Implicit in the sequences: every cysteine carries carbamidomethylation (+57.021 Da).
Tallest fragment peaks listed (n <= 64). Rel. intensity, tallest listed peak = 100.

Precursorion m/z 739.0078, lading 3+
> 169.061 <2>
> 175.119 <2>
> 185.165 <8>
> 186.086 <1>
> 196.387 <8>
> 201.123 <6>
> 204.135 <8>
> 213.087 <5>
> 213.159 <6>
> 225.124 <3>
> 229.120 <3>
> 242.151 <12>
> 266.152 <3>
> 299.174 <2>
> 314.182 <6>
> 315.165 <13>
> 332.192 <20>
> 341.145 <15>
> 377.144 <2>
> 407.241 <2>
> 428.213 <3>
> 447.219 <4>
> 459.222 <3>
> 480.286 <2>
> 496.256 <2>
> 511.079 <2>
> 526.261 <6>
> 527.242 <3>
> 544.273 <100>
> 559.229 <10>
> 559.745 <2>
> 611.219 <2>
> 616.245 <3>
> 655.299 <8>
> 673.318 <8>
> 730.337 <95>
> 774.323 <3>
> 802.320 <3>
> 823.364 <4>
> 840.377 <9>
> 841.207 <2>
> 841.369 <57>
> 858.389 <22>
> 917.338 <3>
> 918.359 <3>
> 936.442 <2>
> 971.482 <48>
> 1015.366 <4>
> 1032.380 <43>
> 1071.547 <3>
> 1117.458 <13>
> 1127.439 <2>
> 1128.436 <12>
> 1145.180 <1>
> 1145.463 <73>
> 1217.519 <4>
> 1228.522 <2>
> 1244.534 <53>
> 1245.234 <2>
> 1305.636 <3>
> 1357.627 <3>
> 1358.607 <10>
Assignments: internal LV-CO (185.165), internal QG (186.086), internal DL-CO (201.123), y2 (204.135), internal PD (213.087), internal LV (213.159), internal DL (229.120), internal LQ (242.151), internal LQG (299.174), y3-H2O (314.182), y3-NH3 (315.165), y3 (332.192), internal PDQ (341.145), internal LQGE (428.213), y4 (447.219), y5-H2O (526.261), y5-NH3 (527.242), y5 (544.273), b5 (559.229), b6 (616.245), y6-H2O (655.299), y6 (673.318), y7 (730.337), b7 (802.320), y8-H2O (840.377), y8-NH3 (841.369), y8 (858.389), b8 (917.338), y9 (971.482), b9-NH3 (1015.366), b9 (1032.380), b10-H2O (1127.439), b10-NH3 (1128.436), b10 (1145.463), b11 (1244.534), b12 (1357.627)
Suggested sequence: GNSYHGWDDLVLQGEPDQGK [99%]
Monoisotopic mass: 2213.9978 Da | Intensity explained: 88% | Backbone bonds with an ion: 14 of 19 | Protein: Rieske domain-containing protein (SMACR_09295, A0A8S9A1D5) | Protein positions: 525-544 | Organism: Sordaria macrospora | Precursor neutral mass: 2214.002 Da | Order taken from the database: G1-H5, G19-K20

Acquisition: The specimen is from Sordaria macrospora. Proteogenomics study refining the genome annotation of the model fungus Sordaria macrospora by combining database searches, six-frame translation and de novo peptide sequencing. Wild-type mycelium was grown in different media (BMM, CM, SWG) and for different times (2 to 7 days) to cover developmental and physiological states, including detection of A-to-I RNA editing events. Experimental condition: strain: R19027 (wild type); genotype: wild type; genome: PRJNA391581; material: mycelium; time: 7 days; medium: BMM liquid medium; method: trypsin digestion, pH 8. Digestion of the proteins employed trypsin.